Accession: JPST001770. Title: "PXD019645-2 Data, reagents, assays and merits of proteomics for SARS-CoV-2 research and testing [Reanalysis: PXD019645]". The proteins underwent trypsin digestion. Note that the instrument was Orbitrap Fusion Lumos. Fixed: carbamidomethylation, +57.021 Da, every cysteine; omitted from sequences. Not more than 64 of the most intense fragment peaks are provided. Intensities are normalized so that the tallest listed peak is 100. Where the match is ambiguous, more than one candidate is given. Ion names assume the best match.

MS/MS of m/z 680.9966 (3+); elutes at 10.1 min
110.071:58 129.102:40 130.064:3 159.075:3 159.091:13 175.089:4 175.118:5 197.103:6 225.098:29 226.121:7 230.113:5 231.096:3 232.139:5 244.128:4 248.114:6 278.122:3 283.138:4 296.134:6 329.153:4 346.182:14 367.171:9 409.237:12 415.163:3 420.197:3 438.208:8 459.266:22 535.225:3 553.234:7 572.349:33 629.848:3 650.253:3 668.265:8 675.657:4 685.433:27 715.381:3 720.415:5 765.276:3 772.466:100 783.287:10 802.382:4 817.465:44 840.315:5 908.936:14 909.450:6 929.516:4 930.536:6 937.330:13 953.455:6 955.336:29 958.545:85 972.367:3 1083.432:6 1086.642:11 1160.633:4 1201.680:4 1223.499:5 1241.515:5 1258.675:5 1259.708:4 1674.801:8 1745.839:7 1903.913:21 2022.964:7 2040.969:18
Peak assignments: 175.118 [y(1) +R] | 232.139 [y(2) +G] | 346.182 [y(3) +N] | 459.266 [y(4) +L] | 572.349 [y(5) +L] | 685.433 [y(6) +L] | 772.466 [y(7) +S] | 958.545 [y(8) +W] | 1086.642 [y(9) +K] | 1258.675 [y(11) +GD] | 629.848 [y(11) 2+] | 802.382 [y(14) 2+ +DDD] | 1674.801 [y(15) +A] | 1745.839 [y(16) +A] | 908.936 [y(17) 2+ +A] | 1903.913 [y(18) +S] | 225.098 [b(2) +HS] | 296.134 [b(3) +A] | 367.171 [b(4) +A] | 438.208 [b(5) +A] | 553.234 [b(6) +D] | 668.265 [b(7) +D] | 783.287 [b(8) +D] | 840.315 [b(9) +G] | 955.336 [b(10) +D] | 1083.432 [b(11) +K] | 329.153 [y(3)-NH3] | 278.122 [b(3)-H2O] | 420.197 [b(5)-H2O] | 535.225 [b(6)-H2O] | 650.253 [b(7)-H2O] | 765.276 [b(8)-H2O] | 937.330 [b(10)-H2O] | 197.103 [a(2)] | 2040.969 [precursor] | 159.075 [SA internal] | 230.113 [SAA internal] | 244.128 [DK internal] | 110.071 [imm(H)] | 159.091 [imm(W)]
Rank 1: HSAAADDDGDKWSLLLNGR
ID confidence: 99%
PTMs: none; Explained intensity: 77%; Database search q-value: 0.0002; Measured neutral mass: 2039.968 Da